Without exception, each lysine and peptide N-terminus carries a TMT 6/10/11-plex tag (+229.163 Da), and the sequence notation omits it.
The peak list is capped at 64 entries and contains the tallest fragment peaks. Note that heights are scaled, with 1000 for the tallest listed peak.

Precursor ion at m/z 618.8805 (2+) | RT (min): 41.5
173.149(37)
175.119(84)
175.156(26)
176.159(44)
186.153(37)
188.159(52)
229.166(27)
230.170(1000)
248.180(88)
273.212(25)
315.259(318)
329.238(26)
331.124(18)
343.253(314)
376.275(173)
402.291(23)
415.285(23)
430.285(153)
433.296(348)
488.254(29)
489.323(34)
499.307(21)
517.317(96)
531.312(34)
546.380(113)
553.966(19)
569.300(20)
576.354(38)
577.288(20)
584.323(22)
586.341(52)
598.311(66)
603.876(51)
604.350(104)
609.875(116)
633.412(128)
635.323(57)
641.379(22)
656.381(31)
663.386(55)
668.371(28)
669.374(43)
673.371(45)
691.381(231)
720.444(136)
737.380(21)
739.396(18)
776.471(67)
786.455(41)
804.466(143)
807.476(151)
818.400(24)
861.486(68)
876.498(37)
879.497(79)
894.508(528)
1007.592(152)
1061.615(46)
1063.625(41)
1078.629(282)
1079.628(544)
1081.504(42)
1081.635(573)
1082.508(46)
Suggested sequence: ISSSSIGK (99%)
Elemental formula: C48[13C]8H99N11[15N]2O17 | Calculated monoisotopic mass: 1235.7491 Da | Error: -2.1 ppm | Intensity explained: 62% | Backbone bonds with an ion: 7 of 7 | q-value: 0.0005 | Precursor neutral mass: 1235.746 Da | Order taken from the database: none
Identified fragments:
230.170 intact tag
894.508 y7
433.296 y2
315.259 a1
343.253 b1
691.381 b5
376.275 y1
430.285 b2
807.476 y6
804.466 b6
720.444 y5
633.412 y4
609.875 prec-H2O^2
546.380 y3
604.350 b4
517.317 b3
861.486 b7
776.471 a6
663.386 a5
586.341 b4-H2O
673.371 b5-H2O
786.455 b6-H2O
576.354 a4
876.498 y7-H2O
489.323 a3
415.285 y2-H2O
402.291 a2
499.307 b3-H2O

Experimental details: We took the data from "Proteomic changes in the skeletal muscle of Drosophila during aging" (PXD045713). The sample was prepared from Drosophila melanogaster. The peptides come from proteins digested with trypsin. The instrument in this experiment was Orbitrap Fusion; ions were fragmented by HCD.